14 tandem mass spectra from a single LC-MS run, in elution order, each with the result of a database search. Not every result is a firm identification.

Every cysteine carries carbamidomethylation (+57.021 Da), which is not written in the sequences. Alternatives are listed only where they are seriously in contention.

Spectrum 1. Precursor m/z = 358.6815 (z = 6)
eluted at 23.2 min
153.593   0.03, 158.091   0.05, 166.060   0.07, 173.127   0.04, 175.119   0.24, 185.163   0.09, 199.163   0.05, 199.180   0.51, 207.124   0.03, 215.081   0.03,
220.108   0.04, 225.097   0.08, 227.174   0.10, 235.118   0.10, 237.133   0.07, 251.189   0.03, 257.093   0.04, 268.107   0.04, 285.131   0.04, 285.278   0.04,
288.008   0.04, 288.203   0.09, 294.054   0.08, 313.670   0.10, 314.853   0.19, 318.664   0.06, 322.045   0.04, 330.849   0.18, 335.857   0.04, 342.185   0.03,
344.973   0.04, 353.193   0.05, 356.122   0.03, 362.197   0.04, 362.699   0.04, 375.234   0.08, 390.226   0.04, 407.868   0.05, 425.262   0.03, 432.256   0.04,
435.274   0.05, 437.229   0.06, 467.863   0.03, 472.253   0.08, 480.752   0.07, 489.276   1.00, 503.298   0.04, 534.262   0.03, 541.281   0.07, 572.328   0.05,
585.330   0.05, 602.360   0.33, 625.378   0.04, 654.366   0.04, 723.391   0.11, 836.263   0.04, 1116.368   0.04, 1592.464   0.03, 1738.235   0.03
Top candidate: LVHGGSEVFHSHHPHGGSIR
Conf.: possible
Other contenders: IVHGGSEVFHSHHPHGGSIR, unlikely
I/L variants: identical fragment masses.
Annotation (first sequence): y1-NH3 = 158.091, y1 = 175.119, a2 = 185.163, y2 = 288.203, y6^2+ = 313.670, y7-H2O^2+ = 353.193, y7^2+ = 362.197, y3 = 375.234, y11^3+ = 407.868, y4 = 432.256, y5-NH3 = 472.253, y5 = 489.276, y10-NH3^2+ = 534.262, y7 = 723.391

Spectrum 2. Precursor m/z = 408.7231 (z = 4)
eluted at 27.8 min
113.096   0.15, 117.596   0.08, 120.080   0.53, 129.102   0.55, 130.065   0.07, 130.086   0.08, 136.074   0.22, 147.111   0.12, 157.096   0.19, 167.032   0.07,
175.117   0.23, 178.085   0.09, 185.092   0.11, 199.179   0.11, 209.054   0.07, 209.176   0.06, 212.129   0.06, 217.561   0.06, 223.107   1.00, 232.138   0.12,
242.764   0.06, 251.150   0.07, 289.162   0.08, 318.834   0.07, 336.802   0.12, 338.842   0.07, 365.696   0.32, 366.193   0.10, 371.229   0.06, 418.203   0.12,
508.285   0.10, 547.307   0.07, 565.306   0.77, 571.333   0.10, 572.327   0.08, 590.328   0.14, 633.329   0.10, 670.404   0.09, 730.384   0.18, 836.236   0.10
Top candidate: LKELFSPSPSKGEGR
Conf.: probable
Formula: C72H118N20O23
Taxon: Nitrospira moscoviensis
Stretches of unproven order: L1-E3, L4-S8, S10-K11, G12-E13
Annotation: immonium F = 120.080, y1 = 175.117, y2 = 232.138, y7^2+ = 365.696, b3 = 371.229, y4 = 418.203, y6 = 633.329, y7 = 730.384

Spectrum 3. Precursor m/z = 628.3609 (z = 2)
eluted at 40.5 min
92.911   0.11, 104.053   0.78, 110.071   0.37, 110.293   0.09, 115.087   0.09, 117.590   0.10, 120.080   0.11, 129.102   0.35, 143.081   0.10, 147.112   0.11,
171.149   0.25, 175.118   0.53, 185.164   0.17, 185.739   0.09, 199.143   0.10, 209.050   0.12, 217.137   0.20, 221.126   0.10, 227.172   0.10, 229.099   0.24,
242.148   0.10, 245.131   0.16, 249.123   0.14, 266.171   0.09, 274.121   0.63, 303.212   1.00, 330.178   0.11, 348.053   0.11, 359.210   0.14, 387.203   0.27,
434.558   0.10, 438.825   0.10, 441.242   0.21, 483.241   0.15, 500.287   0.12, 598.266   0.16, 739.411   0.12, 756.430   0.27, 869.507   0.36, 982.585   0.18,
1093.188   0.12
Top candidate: AAMLLQPLDKR
Conf.: confident
Formula: C55H98N16O15S
Taxon: Nitrospira moscoviensis
Stretches of unproven order: Q6-D9
Annotation: immonium M = 104.053, a2 = 115.087, b2 = 143.081, y1 = 175.118, int ML-CO = 217.137, int LL = 227.172, int LQ = 242.148, int ML = 245.131, b3 = 274.121, y2 = 303.212, a4 = 359.210, b4 = 387.203, b5 = 500.287, y6-NH3 = 739.411, y6 = 756.430, y7 = 869.507

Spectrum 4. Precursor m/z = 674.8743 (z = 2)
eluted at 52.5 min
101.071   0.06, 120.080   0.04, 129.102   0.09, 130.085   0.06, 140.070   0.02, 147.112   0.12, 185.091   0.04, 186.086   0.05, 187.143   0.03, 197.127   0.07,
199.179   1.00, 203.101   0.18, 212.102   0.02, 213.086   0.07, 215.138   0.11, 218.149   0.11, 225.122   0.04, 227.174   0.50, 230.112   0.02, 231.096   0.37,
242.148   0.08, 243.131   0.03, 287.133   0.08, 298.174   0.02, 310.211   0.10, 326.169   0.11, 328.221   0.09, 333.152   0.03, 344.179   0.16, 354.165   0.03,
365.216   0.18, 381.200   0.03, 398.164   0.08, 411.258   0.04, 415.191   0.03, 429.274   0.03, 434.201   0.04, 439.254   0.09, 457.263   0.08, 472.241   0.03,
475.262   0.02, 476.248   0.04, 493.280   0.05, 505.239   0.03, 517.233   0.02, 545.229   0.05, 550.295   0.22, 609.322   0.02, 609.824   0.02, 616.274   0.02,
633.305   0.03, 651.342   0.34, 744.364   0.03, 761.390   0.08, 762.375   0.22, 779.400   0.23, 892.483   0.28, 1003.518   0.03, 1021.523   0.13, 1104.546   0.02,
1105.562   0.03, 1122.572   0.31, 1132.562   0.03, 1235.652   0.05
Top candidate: ILTEIQTGQFAK
Conf.: confident
Formula: C61H101N15O19
Taxon: Nitrospira moscoviensis
Stretches of unproven order: G8-Q9
Annotation: immonium Q = 101.071, immonium F = 120.080, y1-H2O = 129.102, y1-NH3 = 130.085, y1 = 147.112, int GQ = 186.086, int LT-CO = 187.143, int LT-H2O = 197.127, a2 = 199.179, int TE-CO = 203.101, int QT-H2O = 212.102, int TE-H2O = 213.086, int LT = 215.138, y2 = 218.149, int EI-H2O = 225.122, b2 = 227.174, int QT = 230.112, int TE = 231.096, int IQ = 242.148, int EI = 243.131, int QTG = 287.133, b3-H2O = 310.211, int LTE-H2O = 326.169, b3 = 328.221, int GQF = 333.152, int LTE = 344.179, y3 = 365.216, y7-H2O^2+ = 381.200, int QTGQ = 415.191, int TGQF = 434.201, b4-H2O = 439.254, b4 = 457.263, y4-H2O = 475.262, y4-NH3 = 476.248, y5 = 550.295, y11-H2O^2+ = 609.322, y11-NH3^2+ = 609.824, y6 = 651.342, y7-H2O = 761.390, y7-NH3 = 762.375, y7 = 779.400, y8 = 892.483, y9-H2O = 1003.518, y9 = 1021.523, y10 = 1122.572, y11 = 1235.652

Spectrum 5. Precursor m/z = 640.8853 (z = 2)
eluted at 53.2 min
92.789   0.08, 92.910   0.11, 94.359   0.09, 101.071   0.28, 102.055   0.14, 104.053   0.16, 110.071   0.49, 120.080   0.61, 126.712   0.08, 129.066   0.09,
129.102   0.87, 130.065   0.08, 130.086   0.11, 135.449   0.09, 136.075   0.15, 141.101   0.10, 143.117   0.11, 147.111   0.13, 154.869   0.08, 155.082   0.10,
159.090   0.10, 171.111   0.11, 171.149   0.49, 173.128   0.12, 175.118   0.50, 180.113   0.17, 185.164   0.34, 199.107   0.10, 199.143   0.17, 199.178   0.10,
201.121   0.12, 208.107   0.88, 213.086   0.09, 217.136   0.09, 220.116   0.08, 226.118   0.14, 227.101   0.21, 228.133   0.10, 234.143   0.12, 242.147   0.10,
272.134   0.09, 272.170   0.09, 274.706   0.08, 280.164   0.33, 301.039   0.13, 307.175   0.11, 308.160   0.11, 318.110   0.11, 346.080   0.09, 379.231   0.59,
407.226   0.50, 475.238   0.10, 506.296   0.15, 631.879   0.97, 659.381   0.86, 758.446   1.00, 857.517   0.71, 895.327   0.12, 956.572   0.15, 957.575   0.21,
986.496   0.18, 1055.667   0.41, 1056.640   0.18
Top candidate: QPVVVVGTVLNR
Conf.: confident
Formula: C57H101N17O16
Taxon: Nitrospira moscoviensis
Stretches of unproven order: Q1-P2, G7-N11
Annotation: a1 = 101.071, int VV-CO = 171.149, int TV-CO = 173.128, y1 = 175.118, int VV = 199.143, int TV = 201.121, b2-H2O = 208.107, b2 = 226.118, int LN = 228.133, y2-NH3 = 272.134, b3-H2O = 307.175, b3-NH3 = 308.160, b4-NH3 = 407.226, b5-NH3 = 506.296, parent-H2O^2+ = 631.879, y6 = 659.381, y7 = 758.446, y8 = 857.517

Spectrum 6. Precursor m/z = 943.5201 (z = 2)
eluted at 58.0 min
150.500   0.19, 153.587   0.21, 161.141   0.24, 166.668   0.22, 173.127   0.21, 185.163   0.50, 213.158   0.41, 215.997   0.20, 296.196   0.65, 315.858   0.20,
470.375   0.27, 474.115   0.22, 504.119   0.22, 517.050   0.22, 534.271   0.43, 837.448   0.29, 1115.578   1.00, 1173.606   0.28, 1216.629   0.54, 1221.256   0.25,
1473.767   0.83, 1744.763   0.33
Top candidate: VITVGTVTPLKQDMEVR
Conf.: probable
Formula: C82H144N22O26S
Taxon: Nitrospira moscoviensis
Stretches of unproven order: V1-I2, T3-V4, G5-V7, P9-D13, M14-R17
Annotation: a2 = 185.163, b2 = 213.158, b3-H2O = 296.196, y4 = 534.271, y15^2+ = 837.448, y9 = 1115.578, y10 = 1216.629, y13 = 1473.767

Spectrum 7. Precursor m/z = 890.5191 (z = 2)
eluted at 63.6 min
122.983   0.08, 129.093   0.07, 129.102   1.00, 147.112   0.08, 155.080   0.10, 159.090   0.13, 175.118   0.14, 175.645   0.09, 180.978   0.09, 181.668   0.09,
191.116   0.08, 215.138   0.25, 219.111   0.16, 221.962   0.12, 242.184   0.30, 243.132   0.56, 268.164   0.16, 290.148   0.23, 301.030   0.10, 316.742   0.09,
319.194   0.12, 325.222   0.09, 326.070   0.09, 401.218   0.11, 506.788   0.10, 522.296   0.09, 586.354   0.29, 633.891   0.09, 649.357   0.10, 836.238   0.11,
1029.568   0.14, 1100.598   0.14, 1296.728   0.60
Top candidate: ELLKPVAVACIGPITAK
Conf.: probable
Formula: C81H142N20O22S
Taxon: Nitrospira moscoviensis
Stretches of unproven order: E1-L2, L3-K4, P5-V6, V8-I11, G12-I14, T15-A16
Annotation: y1-H2O = 129.102, y1 = 147.112, a2 = 215.138, b2 = 243.132, int PVA = 268.164, y3 = 319.194, int KPV = 325.222, y6 = 586.354, y10 = 1029.568, y11 = 1100.598, y13 = 1296.728

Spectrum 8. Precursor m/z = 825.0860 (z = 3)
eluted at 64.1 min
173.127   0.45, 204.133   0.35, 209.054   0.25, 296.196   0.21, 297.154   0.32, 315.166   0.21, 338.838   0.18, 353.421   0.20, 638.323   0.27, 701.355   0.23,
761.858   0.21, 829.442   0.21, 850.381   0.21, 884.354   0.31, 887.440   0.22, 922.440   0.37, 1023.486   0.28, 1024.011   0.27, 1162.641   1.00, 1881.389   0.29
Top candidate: AGVSICIDNMHIPTKKEDFIGK
Conf.: possible
Annotation: y2 = 204.133, b4-H2O = 297.154, b4 = 315.166, b7 = 701.355, y14^2+ = 829.442, y10 = 1162.641

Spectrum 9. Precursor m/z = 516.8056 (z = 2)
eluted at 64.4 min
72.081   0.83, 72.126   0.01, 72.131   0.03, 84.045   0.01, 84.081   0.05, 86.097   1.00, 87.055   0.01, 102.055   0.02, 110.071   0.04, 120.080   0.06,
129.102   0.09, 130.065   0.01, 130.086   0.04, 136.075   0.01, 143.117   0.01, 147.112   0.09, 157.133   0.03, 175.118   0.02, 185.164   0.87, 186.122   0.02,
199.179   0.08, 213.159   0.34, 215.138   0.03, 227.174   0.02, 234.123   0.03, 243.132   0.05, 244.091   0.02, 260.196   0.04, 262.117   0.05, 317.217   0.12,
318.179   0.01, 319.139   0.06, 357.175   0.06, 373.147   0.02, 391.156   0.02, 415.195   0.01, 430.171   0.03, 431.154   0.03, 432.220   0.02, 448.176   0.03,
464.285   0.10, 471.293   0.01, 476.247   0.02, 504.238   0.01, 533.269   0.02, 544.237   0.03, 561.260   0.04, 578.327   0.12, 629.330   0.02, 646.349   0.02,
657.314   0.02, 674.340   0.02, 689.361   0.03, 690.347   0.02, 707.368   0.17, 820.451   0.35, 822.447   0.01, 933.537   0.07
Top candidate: VLLENFGIK
Conf.: confident
Formula: C49H81N11O13
Taxon: Nitrospira moscoviensis
Stretches of unproven order: none
Annotation: immonium V = 72.081, immonium E-H2O = 84.045, immonium K-NH3 = 84.081, immonium L/I = 86.097, immonium N = 87.055, immonium E = 102.055, immonium F = 120.080, y1-H2O = 129.102, y1-NH3 = 130.086, y1 = 147.112, a2 = 185.164, int LL-CO = 199.179, b2 = 213.159, int LE-CO = 215.138, int LL = 227.174, int NF-CO = 234.123, int LE = 243.132, int EN = 244.091, y2 = 260.196, int NF = 262.117, y3 = 317.217, int FGI = 318.179, int NFG = 319.139, int LEN = 357.175, int NFGI = 432.220, y4 = 464.285, y5 = 578.327, y6-H2O = 689.361, y6-NH3 = 690.347, y6 = 707.368, y7 = 820.451, y8 = 933.537

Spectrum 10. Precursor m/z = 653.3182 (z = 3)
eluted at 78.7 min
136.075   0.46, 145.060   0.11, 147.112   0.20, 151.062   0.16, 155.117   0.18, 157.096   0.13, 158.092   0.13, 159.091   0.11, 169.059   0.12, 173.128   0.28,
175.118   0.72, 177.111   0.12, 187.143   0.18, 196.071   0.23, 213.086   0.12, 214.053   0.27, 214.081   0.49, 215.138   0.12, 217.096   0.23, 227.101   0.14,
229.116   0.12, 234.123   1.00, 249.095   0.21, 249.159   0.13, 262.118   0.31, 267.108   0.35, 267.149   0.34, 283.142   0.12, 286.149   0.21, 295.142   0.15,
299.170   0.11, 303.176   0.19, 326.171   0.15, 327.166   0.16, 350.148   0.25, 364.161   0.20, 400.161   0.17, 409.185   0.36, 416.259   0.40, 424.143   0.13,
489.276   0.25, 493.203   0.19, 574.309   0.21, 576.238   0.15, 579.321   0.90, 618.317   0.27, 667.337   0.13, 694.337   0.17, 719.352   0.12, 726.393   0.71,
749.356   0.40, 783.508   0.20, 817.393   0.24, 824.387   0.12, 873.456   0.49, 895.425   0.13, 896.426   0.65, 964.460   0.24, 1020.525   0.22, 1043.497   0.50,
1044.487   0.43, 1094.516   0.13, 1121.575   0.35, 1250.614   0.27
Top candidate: DFHPDLVAVFGADHVYR
Conf.: probable
Formula: C91H128N24O25
Taxon: Nitrospira moscoviensis
Stretches of unproven order: D1-H3, P4-V7, G11-D13, H14-Y16
Annotation: immonium Y = 136.075, y1-NH3 = 158.092, y1 = 175.118, b3 = 400.161, y4 = 574.309, y7 = 817.393, b7 = 824.387, b8 = 895.425, y8 = 964.460

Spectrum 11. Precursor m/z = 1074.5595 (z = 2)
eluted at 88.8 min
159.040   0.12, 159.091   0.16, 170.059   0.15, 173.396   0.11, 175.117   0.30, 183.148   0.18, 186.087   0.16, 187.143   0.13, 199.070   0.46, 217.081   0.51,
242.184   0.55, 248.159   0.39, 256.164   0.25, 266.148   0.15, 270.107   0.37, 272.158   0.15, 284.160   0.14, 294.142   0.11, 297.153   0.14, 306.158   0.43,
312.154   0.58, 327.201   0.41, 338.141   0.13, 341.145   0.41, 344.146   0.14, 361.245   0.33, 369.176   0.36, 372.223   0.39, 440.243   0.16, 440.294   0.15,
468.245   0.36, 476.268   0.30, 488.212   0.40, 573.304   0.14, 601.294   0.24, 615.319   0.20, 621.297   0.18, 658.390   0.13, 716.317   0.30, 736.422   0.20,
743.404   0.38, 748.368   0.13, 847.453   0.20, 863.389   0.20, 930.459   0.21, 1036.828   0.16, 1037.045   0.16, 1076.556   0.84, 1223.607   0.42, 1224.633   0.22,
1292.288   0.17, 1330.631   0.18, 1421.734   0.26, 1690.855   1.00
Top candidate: ESIKPGDVVFPDQFIDLTK
Conf.: probable
Formula: C99H154N22O31
Taxon: Nitrospira moscoviensis
Stretches of unproven order: E1-S2, I3-K4, P5-F10, P11-Q13, F14-I15, T18-K19
Annotation: b2-H2O = 199.070, b2 = 217.081, y2 = 248.159, int PGD = 270.107, b3-H2O = 312.154, int PDQ = 341.145, y3 = 361.245, int PGDV = 369.176, b4-H2O = 440.243, int PGDVV = 468.245, y4 = 476.268, int FPDQ = 488.212, int PDQFI = 601.294, int PDQFID = 716.317, y6 = 736.422, y7-NH3 = 847.453, y9 = 1076.556, y15 = 1690.855

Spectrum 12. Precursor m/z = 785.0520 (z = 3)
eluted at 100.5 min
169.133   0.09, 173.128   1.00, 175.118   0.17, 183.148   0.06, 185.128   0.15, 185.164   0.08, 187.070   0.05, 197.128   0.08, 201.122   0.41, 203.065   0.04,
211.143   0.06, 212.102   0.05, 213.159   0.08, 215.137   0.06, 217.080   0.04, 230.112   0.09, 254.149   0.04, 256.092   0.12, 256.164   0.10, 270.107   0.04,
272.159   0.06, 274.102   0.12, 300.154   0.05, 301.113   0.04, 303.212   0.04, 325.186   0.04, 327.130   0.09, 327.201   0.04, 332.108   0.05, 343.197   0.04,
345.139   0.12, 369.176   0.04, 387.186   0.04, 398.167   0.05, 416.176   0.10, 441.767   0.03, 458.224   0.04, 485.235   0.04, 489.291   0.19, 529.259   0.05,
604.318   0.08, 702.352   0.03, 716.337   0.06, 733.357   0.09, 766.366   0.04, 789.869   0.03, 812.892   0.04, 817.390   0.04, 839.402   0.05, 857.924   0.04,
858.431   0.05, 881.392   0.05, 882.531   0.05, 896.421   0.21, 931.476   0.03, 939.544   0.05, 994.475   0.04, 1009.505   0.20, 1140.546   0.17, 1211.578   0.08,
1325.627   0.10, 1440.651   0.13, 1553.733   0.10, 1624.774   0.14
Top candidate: SLADSAAIALDNAMLYEDWKR
Conf.: confident
Formula: C103H161N27O34S
Taxon: Nitrospira moscoviensis
Stretches of unproven order: S1-L2, S5-I8
Annotation: a2 = 173.128, y1 = 175.118, int LA = 185.128, int AD = 187.070, b2 = 201.122, int DS = 203.065, int SAA-H2O = 212.102, int SAA = 230.112, b3-H2O = 254.149, int ADS-H2O = 256.092, int AAI = 256.164, b3 = 272.159, int ADS = 274.102, int LAD = 300.154, int DNA = 301.113, y2 = 303.212, int AAIA = 327.201, int SAAI = 343.197, int ADSA = 345.139, b4-H2O = 369.176, b4 = 387.186, y3 = 489.291, y4 = 604.318, y5-NH3 = 716.337, y5 = 733.357, y13^2+ = 812.892, y6 = 896.421, y7 = 1009.505, y8 = 1140.546, y9 = 1211.578, y10 = 1325.627, y11 = 1440.651, y12 = 1553.733, y13 = 1624.774

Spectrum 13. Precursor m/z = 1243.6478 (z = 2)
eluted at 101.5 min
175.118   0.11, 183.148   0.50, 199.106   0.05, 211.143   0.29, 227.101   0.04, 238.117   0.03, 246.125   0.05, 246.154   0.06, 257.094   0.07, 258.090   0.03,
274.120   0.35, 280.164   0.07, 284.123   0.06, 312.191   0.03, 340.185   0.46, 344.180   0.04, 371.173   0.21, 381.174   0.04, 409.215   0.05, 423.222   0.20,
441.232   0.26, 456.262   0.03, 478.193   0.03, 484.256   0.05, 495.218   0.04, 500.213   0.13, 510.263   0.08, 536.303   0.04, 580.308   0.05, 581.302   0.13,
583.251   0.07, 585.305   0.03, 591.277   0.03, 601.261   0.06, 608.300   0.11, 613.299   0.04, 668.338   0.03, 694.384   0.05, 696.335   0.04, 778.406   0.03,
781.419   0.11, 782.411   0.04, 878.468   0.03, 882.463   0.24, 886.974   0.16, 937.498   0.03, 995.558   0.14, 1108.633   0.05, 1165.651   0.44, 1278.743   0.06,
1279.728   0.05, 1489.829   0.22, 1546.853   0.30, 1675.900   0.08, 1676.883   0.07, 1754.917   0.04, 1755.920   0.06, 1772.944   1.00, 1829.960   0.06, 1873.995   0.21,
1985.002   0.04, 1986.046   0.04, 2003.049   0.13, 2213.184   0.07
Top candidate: ICPIETPEGPNIGLITSLATYAR
Conf.: confident
Formula: C110H180N28O35S
Taxon: Nitrospira moscoviensis
Stretches of unproven order: I1-C2, P10-N11
Annotation: y1 = 175.118, int PI-CO = 183.148, int TP = 199.106, int PI = 211.143, int PE = 227.101, a2 = 246.125, y2 = 246.154, int CP = 258.090, b2 = 274.120, int PEG = 284.123, int PIE = 340.185, int IET = 344.180, b3 = 371.173, int PEGP = 381.174, y3 = 409.215, int PIET = 441.232, a4 = 456.262, b4 = 484.256, int PEGPN = 495.218, int CPIE = 500.213, y4 = 510.263, y5 = 581.302, a5 = 585.305, int PEGPNI = 608.300, b5 = 613.299, y6 = 694.384, b6-H2O = 696.335, y7 = 781.419, y17-NH3^2+ = 878.468, y8 = 882.463, y17^2+ = 886.974, y18^2+ = 937.498, y9 = 995.558, y10 = 1108.633, y11 = 1165.651, y12 = 1278.743, y14 = 1489.829, y15 = 1546.853, y16 = 1675.900, y17-H2O = 1754.917, y17-NH3 = 1755.920, y17 = 1772.944, y18 = 1873.995, y19 = 2003.049, y21 = 2213.184

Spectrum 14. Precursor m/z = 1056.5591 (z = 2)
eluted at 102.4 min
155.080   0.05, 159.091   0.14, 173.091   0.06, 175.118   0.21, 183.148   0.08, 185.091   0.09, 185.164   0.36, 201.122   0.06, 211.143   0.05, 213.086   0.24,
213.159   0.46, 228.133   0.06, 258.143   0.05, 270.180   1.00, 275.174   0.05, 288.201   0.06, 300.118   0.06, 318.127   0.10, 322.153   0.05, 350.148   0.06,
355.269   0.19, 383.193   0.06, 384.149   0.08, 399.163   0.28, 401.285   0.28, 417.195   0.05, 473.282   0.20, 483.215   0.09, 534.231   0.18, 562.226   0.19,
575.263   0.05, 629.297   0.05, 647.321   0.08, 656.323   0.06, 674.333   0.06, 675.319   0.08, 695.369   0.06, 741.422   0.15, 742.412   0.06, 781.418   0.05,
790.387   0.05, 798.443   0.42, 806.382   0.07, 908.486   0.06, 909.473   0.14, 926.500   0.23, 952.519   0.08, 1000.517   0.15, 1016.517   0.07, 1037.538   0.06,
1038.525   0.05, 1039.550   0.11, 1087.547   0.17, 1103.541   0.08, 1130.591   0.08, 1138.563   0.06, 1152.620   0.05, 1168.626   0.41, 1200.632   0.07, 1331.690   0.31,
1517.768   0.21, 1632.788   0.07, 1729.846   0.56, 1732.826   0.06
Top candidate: VLGLPDWYIEQGPQDLLR
Conf.: confident
Formula: C98H150N24O28
Taxon: Nitrospira moscoviensis
Stretches of unproven order: V1-L2, I9-E10, P13-D15
Annotation: int GP = 155.080, immonium W = 159.091, y1 = 175.118, int LP-CO = 183.148, int PD-CO = 185.091, a2 = 185.164, int LP = 211.143, int PD = 213.086, b2 = 213.159, b3 = 270.180, y2 = 288.201, int WY-CO = 322.153, int WY = 350.148, int GLPD = 383.193, int PDW = 399.163, y3 = 401.285, int PDWY = 562.226, y6 = 741.422, b7 = 781.418, y7 = 798.443, y8-H2O = 908.486, y8-NH3 = 909.473, y8 = 926.500, y9-H2O = 1037.538, y9-NH3 = 1038.525, b9-H2O = 1039.550, y10 = 1168.626, y11 = 1331.690, y12 = 1517.768, y13 = 1632.788, y14 = 1729.846

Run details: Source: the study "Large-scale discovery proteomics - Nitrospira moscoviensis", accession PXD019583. The sample derives from Nitrospira moscoviensis. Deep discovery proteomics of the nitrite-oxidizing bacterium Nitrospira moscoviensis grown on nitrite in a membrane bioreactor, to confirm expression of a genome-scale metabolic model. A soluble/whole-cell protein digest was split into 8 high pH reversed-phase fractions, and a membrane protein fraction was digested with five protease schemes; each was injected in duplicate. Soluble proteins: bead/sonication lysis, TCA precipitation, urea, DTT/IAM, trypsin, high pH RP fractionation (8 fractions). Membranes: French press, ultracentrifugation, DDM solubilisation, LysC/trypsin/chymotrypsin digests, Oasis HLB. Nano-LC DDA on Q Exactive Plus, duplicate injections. Sample conditions: run type: fraction series; strain: M-1; genome: NZ_CP011801.1; material: cells; medium: NOB mineral salts medium with nitrite; setting: membrane bioreactor, steady state; extract: soluble protein fraction, high pH reversed-phase fractionated; fraction: high pH fraction 6. The protease here was trypsin.